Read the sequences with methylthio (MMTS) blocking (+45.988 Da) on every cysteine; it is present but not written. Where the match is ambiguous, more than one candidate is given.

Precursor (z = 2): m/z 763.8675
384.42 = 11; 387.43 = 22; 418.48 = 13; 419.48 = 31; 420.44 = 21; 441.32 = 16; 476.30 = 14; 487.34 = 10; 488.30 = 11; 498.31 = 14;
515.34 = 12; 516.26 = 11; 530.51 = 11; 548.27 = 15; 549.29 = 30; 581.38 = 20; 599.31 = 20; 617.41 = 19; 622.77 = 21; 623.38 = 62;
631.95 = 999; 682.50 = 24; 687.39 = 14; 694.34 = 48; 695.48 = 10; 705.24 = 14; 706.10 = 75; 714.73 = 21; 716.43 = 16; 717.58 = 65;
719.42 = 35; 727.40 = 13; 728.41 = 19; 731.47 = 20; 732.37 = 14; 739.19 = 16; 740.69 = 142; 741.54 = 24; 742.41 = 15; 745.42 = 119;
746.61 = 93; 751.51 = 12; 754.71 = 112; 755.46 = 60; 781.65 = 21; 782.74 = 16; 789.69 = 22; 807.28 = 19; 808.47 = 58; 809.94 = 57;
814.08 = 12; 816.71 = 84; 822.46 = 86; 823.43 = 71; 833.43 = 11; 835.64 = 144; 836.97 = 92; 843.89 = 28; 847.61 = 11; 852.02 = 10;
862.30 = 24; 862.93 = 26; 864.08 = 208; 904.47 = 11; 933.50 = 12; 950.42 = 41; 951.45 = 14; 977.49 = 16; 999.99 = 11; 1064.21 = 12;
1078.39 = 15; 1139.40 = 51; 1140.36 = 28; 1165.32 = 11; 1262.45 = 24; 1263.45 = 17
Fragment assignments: y6 = 623.38, y7 +A = 694.34, y9 +GA = 822.46, y10 +Q = 950.42, y13 2+ +PSQ = 631.95, y14 2+ +T = 682.50, b7-NH3 = 745.42, a5 = 549.29, prec-H2O 2+ = 754.71, y7 iso1 = 695.48, y10 iso1 = 951.45
Hits: {"YTPSQQGAAFNSGAK": "99%"}
Mods: none
Explained intensity: 43%
Bond coverage: 6 of 14
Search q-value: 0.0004
From protein: SKI-interacting protein SKIP SNW domain-containing protein (BEMITA_LOCUS3729, A0A9P0A5L2)
Protein positions: 175-189
Taxon: Bemisia tabaci
Observed mass: 1525.720 Da

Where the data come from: Sample organism: Bemisia tabaci. Sample details: material: whole adult insects; medium: cotton seedlings. The digesting enzyme was trypsin. Note that the instrument was LTQ Orbitrap Velos. MS2 resolution: low (0.5 m/z tolerance).